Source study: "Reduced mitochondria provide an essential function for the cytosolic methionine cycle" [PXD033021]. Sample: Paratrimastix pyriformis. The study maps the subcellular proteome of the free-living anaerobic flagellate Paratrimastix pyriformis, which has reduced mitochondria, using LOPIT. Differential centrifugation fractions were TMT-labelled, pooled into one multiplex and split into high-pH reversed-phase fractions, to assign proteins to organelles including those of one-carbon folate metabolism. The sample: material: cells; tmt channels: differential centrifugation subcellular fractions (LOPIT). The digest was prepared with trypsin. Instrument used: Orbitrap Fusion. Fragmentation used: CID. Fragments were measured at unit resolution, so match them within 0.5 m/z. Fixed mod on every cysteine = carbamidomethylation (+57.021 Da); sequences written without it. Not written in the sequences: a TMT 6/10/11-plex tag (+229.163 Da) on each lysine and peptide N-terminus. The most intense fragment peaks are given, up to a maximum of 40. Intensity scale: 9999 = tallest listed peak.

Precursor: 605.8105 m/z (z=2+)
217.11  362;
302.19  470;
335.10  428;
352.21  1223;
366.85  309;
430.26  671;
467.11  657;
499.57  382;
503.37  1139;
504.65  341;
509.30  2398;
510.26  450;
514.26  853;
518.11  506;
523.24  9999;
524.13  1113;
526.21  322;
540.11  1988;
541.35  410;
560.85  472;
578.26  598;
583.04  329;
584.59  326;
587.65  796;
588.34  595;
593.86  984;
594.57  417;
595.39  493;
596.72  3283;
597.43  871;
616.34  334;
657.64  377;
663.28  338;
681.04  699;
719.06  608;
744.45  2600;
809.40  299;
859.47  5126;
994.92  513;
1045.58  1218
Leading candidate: ICLGADWF (0.99)
Modifications: only the fixed ones
Intensity explained: 37%
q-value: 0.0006
Observed mass: 1209.606 Da
Specificity: one end was not made by the enzyme
Fragment ions: y2 at 352.21; y3 at 467.11; b2 at 503.37; a3 at 588.34; y5 at 595.39; prec-18^2 at 596.72; b3 at 616.34; b5 at 744.45; b6 at 859.47; b7 at 1045.58